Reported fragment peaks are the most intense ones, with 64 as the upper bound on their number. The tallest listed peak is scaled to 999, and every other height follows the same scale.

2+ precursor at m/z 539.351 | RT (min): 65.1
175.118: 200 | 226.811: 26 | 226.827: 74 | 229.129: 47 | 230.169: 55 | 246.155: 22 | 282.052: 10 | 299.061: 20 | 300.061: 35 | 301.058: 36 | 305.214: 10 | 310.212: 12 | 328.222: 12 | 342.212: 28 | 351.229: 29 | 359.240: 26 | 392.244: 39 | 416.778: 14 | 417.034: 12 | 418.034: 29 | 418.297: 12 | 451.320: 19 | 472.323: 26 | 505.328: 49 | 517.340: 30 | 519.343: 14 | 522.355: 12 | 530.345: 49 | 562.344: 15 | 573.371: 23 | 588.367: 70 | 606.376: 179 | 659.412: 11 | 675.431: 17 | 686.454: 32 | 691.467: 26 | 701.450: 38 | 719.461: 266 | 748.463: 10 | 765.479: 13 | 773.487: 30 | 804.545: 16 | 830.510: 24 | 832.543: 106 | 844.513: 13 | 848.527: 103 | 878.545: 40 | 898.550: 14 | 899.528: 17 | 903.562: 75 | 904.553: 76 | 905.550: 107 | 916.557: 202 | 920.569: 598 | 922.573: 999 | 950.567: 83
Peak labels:
- 175.12: y1 +R
- 246.16: y2 +A
- 359.24: y3 +L
- 472.32: y4 +L
- 573.37: y5 +T
- 686.45: y6 +L
- 392.24: b1 +(tmtpro)-S
- 505.33: b2 +L
- 606.38: b3 +T
- 719.46: b4 +L
- 832.54: b5 +L
- 229.13: y2-NH3
- 342.21: y3-NH3
- 588.37: b3-H2O
- 701.45: b4-H2O
- 691.47: a4
- 804.55: a5
- 530.35: p-H2O^2+
- 310.21: int(LTL-H2O)
- 328.22: int(LTL)
- 305.21: tag ion
Match: (tmtpro)-SLTLLAR, 99%
Bond coverage: 6 of 6 | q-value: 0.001 | Measured neutral mass: 1076.687 Da | Stretches of unproven order: none

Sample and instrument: The digest was prepared with trypsin. The instrument used was Orbitrap Fusion Lumos.